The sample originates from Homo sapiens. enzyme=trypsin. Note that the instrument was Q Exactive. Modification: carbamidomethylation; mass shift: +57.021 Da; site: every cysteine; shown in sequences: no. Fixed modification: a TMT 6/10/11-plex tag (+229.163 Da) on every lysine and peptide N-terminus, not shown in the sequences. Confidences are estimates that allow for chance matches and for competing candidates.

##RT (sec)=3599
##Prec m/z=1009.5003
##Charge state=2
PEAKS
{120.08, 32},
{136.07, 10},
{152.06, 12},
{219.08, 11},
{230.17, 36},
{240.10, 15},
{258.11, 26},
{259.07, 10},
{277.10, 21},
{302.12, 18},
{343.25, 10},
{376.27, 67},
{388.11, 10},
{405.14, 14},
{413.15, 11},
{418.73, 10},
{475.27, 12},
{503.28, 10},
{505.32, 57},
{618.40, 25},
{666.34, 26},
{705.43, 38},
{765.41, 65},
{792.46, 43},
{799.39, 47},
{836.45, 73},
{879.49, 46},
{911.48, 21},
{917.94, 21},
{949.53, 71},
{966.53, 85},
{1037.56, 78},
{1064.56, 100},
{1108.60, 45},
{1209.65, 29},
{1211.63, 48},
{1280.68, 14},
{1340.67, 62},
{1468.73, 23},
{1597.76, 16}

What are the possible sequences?
1. LCYVALDFEQEM(+15.99)VR - confident

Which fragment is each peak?
| m/z | ion |
|---|---|
| 343.25 | b1 |
| 503.28 | b2 |
| 666.34 | b3 |
| 765.41 | b4 |
| 836.45 | b5 |
| 949.53 | b6 |
| 1064.56 | b7 |
| 1211.63 | b8 |
| 1340.67 | b9 |
| 1468.73 | b10 |
| 1597.76 | b11 |
| 120.08 | F immonium |
| 230.17 | tag ion |

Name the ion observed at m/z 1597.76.
The peak at m/z 1597.76 comes from b11, that is, the first 11 residues (LCYVALDFEQE), charge 1+.

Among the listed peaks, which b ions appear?
b1, b2, b3, b4, b5, b6, b7, b8, b9, b10 and b11.

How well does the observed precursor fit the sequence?
Calculated m/z 1009.4999 implies an error of +0.4 ppm.